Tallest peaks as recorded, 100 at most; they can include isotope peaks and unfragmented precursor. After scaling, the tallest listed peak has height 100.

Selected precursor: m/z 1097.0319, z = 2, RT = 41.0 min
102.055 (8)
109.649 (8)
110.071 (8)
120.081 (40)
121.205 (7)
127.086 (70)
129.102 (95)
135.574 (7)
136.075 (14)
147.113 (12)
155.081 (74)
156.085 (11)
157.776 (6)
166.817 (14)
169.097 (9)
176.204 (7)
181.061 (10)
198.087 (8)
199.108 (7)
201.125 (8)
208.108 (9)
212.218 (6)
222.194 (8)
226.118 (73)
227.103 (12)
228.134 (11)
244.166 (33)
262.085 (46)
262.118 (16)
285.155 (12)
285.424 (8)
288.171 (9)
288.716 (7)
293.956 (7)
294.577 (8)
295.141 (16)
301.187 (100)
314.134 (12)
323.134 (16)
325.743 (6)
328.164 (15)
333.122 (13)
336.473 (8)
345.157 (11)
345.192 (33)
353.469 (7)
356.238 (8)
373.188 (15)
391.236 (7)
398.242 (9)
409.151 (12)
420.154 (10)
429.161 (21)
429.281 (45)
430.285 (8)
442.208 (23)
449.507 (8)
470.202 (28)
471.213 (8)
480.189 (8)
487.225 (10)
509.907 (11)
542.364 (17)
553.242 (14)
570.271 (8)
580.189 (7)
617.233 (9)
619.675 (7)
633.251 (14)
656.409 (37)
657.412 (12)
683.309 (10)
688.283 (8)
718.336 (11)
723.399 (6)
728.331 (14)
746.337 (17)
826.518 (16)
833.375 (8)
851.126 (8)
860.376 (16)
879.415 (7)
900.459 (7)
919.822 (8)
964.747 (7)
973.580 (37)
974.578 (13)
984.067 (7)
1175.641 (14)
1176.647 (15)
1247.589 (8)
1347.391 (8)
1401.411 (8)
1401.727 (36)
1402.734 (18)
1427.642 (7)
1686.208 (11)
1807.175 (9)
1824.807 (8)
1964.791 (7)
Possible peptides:
1) GPAFNM[+15.9949]ASPESDFGINLKGPK (high)
Chemical formula: C97H149N25O31S
Monoisotopic mass: 2192.0572 Da
Backbone bonds with an ion: 14 of 20
Protein match: Neuroblast differentiation-associated protein AHNAK (AHNAK, Q09666)
Species: Homo sapiens
Order not fixed by the main ion series: G1-P2, M6-S8, P9-E10, S11-D12, G14-I15
Ions assigned:
y3	301.187
y1-H2O	129.102
b2	155.081
b3	226.118
a2	127.086
NM[+15.9949] internal	262.085
y4	429.281
immonium F	120.081
y9	973.580
y6	656.409
y13	1401.727
a4	345.192
y2	244.166
b5-NH3	470.202
PESD internal	429.161
y13+i	1402.734
y5	542.364
FN internal	262.118
y8	826.518
b4	373.188
y11+i	1176.647
b8-CH4SO	728.331
PESDFG internal	633.251
y11	1175.641
NM[+15.9949]A internal	333.122
y9+i	974.578
PE internal	227.103
y1	147.113
SPE internal	314.134
GIN internal	285.155
y6+i	657.412
FNM[+15.9949] internal	409.151
b2+i	156.085
IN internal	228.134
NM[+15.9949]AS internal	420.154
b5	487.225
PA internal	169.097
GINL internal	398.242
b3-H2O	208.108
b6-NH3	617.233
b7-NH3	688.283
y4+i	430.285
AFNM[+15.9949] internal	480.189
immonium E	102.055
b6-CH4SO	570.271
PE-CO internal	199.108

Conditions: Organism: Homo sapiens. The sample: clinical group: histologically normal; time: adult; material: B cells; extract: basic reversed-phase peptide fractionation; method: basic reversed-phase fractionation, LTQ Orbitrap Velos; fraction: 02. Cleavage enzyme: trypsin. These are HCD spectra.